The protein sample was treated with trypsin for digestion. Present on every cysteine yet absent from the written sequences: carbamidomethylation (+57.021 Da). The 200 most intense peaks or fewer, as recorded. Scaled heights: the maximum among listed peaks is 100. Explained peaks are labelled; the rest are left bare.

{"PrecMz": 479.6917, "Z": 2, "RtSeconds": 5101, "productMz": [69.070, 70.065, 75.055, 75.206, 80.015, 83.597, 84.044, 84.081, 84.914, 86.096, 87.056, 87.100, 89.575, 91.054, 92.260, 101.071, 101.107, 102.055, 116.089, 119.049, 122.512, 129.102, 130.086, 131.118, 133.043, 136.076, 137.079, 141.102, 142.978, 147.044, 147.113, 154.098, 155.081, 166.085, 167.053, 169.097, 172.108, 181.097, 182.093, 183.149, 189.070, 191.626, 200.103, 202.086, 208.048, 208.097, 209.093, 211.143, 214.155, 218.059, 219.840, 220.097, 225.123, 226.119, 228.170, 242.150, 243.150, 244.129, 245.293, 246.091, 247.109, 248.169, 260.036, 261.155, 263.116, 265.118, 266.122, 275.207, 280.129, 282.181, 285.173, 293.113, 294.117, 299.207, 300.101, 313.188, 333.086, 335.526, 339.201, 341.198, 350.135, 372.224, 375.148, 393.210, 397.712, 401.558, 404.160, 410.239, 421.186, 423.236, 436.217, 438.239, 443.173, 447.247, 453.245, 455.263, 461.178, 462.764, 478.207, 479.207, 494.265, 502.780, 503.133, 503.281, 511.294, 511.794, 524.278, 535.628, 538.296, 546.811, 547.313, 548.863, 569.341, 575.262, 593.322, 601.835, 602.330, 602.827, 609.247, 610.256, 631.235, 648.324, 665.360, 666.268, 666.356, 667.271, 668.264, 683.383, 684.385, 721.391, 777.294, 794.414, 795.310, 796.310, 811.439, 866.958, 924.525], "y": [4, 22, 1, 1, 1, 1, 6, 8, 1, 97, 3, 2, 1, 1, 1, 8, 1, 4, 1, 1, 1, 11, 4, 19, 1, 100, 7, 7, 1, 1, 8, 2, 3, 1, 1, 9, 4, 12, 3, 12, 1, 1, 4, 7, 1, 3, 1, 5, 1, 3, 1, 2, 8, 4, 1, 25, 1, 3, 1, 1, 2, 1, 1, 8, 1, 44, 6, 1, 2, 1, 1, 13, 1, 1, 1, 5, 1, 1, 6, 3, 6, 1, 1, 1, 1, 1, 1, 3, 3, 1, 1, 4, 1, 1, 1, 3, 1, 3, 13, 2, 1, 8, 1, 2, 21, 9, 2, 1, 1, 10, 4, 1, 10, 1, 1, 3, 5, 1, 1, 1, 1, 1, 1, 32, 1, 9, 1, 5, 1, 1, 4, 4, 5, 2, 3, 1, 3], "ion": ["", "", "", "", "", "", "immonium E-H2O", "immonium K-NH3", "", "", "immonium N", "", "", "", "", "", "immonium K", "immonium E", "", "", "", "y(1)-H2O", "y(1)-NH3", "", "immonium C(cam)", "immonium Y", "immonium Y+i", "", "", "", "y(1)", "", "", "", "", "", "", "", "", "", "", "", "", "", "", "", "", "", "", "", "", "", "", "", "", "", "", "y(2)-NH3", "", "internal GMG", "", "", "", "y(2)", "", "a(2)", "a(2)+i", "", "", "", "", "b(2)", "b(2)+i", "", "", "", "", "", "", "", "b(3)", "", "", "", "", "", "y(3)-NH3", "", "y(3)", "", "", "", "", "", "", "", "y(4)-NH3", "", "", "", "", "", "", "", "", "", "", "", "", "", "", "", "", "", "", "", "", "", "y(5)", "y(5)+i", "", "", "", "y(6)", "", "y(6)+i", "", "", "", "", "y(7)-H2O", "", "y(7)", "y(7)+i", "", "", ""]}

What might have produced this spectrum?
YEGMGCNK, 99%

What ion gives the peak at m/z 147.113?
At m/z 147.113: y(1), corresponding to the last residue (K), charge 1+.

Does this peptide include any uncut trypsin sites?
Missed cleavages: none.